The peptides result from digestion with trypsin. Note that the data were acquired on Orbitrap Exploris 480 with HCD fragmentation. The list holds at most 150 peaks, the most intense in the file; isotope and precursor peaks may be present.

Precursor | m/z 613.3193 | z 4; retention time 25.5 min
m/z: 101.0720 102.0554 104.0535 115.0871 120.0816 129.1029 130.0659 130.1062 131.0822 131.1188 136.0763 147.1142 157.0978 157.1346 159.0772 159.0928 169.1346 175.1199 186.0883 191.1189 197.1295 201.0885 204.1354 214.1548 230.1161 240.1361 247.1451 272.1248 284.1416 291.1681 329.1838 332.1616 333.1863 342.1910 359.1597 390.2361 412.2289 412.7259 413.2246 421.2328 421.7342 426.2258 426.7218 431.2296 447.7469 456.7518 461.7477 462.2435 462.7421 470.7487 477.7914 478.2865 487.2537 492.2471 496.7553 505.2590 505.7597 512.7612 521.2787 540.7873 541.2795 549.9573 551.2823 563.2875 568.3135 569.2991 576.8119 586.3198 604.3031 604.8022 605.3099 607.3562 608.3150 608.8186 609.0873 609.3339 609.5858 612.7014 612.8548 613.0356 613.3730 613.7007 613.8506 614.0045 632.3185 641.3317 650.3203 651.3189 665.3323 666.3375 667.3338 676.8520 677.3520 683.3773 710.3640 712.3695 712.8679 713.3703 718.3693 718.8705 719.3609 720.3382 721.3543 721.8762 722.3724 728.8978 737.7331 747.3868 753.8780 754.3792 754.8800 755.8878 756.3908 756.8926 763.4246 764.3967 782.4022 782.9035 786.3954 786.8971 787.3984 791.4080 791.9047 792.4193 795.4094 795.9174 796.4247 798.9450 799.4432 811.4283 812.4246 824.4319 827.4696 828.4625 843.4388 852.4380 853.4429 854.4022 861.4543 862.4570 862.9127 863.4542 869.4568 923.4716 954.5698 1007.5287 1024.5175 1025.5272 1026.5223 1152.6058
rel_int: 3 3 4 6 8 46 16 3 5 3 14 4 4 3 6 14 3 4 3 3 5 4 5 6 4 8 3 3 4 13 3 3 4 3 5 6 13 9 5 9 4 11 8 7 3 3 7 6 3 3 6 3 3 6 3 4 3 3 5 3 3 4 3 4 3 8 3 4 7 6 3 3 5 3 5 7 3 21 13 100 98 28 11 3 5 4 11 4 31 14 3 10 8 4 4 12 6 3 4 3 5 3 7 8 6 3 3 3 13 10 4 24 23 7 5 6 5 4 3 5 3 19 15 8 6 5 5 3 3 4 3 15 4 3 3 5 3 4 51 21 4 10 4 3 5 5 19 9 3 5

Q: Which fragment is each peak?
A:
* 147.1142 = y1
* 204.1354 = y2
* 291.1681 = y3
* 390.2361 = y4
* 521.2787 = y5
* 608.3150 = y6
* 665.3323 = y7
* 764.3967 = y8
* 861.4543 = y9
* 431.2296 = y9++
* 1024.5175 = y10
* 512.7612 = y10++
* 1152.6058 = y11
* 576.8119 = y11++
* 641.3317 = y12++
* 676.8520 = y13++
* 712.3695 = y14++
* 755.8878 = y15++
* 791.4080 = y16++
* 586.3198 = b5
* 683.3773 = b6
* 342.1910 = b6++
* 869.4568 = b7
* 470.7487 = b8++
* 795.4094 = b14++
* 129.1029 = y1-H2O
* 843.4388 = y9-H2O
* 782.4022 = y16-H2O++
* 568.3135 = b5-H2O
* 569.2991 = b5-NH3
* 333.1863 = b6-H2O++
* 852.4380 = b7-NH3
* 426.2258 = b7-H2O++
* 426.7218 = b7-NH3++
* 923.4716 = b8-NH3
* 461.7477 = b8-H2O++
* 462.2435 = b8-NH3++
* 505.2590 = b9-H2O++
* 540.7873 = b10-H2O++
* 541.2795 = b10-NH3++
* 786.3954 = b14-H2O++
* 786.8971 = b14-NH3++
* 101.0720 = a1
* 214.1548 = a2
* 131.0822 = int AS-CO
* 157.0978 = int VG
* 159.0772 = int AS
* 169.1346 = int PV-CO
* 197.1295 = int PV
* 201.0885 = int AE
* 230.1161 = int ASA
* 272.1248 = int AAE
* 284.1416 = int PW
* 329.1838 = int AEK
* 359.1597 = int SAAE
* 492.2471 = int AEKY
* 102.0554 = E immonium
* 104.0535 = M immonium
* 136.0763 = Y immonium
* 159.0928 = W immonium
* 130.1062 = y1-H2O 13C
* 462.7421 = b8-NH3++ 13C
* 505.7597 = b9-H2O++ 13C
* 666.3375 = y7 13C
* 677.3520 = y13++ 13C
* 712.8679 = y14++ 13C
* 713.3703 = y14++ 13C2
* 756.3908 = y15++ 13C
* 756.8926 = y15++ 13C2
* 782.9035 = y16-H2O++ 13C
* 787.3984 = b14-NH3++ 13C
* 791.9047 = y16++ 13C
* 795.9174 = b14++ 13C
* 796.4247 = b14++ 13C2
* 853.4429 = b7-NH3 13C
* 862.4570 = y9 13C
* 863.4542 = y9 13C2
* 1025.5272 = y10 13C
* 1026.5223 = y10 13C2

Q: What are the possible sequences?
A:
1) QLKESPWASAAEKYPVGSMVSGK: 0.99

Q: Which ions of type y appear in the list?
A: y1, y2, y3, y4, y5, y6, y7, y8, y9, y10, y11, y12, y13, y14, y15 and y16.

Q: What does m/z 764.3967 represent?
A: The ion y8 accounts for m/z 764.3967: the last 8 residues (VGSMVSGK), charge 1+.

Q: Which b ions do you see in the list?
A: b5, b6, b7, b8 and b14.

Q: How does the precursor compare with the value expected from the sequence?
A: Error +6.9 ppm vs. calculated m/z 613.3151.